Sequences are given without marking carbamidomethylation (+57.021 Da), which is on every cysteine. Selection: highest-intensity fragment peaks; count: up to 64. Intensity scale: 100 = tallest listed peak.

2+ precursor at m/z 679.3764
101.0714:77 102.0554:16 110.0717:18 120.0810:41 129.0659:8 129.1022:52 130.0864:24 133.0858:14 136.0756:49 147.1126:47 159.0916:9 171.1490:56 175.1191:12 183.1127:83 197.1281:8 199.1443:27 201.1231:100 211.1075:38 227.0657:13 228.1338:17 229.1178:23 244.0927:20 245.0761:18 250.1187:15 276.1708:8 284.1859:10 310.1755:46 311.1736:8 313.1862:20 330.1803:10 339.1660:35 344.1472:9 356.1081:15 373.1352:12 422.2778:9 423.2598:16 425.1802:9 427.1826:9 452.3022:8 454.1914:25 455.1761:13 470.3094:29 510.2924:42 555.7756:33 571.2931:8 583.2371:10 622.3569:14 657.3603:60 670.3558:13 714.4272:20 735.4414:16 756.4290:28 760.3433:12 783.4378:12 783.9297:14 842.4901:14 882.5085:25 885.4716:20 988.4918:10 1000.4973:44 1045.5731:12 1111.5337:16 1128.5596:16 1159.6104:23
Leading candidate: VVNYFIAEFKK
Match confidence: 99%
Calculated monoisotopic mass: 1356.7442 Da
Matched intensity: 29%
Cleavages seen: 7 of 10
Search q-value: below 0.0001
Protein: Cytosolic HSP70 (QR46_4664, A0A132NNL3)
Organism: Giardia duodenalis
Observed mass: 1356.738 Da
Matched peaks:
m/z 102.0554: immonium E
m/z 120.0810: immonium F
m/z 129.1022: y1-H2O
m/z 130.0864: y1-NH3
m/z 136.0756: immonium Y
m/z 147.1126: y1
m/z 171.1490: a2
m/z 199.1443: b2
m/z 313.1862: b3
m/z 422.2778: y3
m/z 425.1802: internal NYF
m/z 622.3569: y5
m/z 735.4414: y6
m/z 882.5085: y7
m/z 1045.5731: y8
m/z 1159.6104: y9

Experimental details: The sample was obtained from Giardia duodenalis assemblage B. Experimental condition: strain: WBC6; material: trophozoites; genotype: wild type (untransfected); medium: modified TYI-S-33. Digest: trypsin. The mass spectrometer used was Q Exactive HF, with HCD as the fragmentation method.